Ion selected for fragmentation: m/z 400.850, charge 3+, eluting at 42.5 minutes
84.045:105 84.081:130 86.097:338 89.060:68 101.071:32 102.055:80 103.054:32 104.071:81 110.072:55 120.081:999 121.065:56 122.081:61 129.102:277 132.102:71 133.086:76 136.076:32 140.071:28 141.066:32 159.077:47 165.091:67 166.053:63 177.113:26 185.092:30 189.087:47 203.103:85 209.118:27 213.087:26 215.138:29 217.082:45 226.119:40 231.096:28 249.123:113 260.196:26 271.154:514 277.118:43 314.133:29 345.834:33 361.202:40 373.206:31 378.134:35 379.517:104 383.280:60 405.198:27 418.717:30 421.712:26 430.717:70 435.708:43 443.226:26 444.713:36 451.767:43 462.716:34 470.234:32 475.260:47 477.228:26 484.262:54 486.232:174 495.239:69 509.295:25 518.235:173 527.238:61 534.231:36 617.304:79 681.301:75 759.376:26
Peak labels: 166.05: y1 | 378.13: y3 | 534.23: y4 | 681.30: y5 | 405.20: y6(2+) | 462.72: y7(2+) | 527.24: y8(2+) | 277.12: b2 | 217.08: y2-CH4SO | 314.13: y3-CH4SO | 470.23: y4-CH4SO | 617.30: y5-CH4SO | 430.72: y7-CH4SO(2+) | 495.24: y8-CH4SO(2+) | 518.24: y8-H2O(2+) | 249.12: a2 | 379.52: precursor-CH4SO(3+) | 84.05: immonium E-H2O | 84.08: immonium K-NH3 | 102.06: immonium E | 120.08: immonium F
Candidate: FEDKFRPDM[+15.9949]
Assignment confidence: 99%
Next best: nothing close
Formula: C53H77N13O17S
Theoretical neutral mass: 1199.5281 Da
Bond coverage: 7 of 8
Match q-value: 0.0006
Source protein: Proteasome subunit beta type-7 (PSMB7, Q99436)
Organism: Homo sapiens
Precursor neutral mass: 1199.528 Da
Residues the ladder does not order: P7-D8

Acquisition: Species sampled: Homo sapiens. Enzyme field: none; sample not digested. Instrument: Q Exactive (fragmentation by HCD).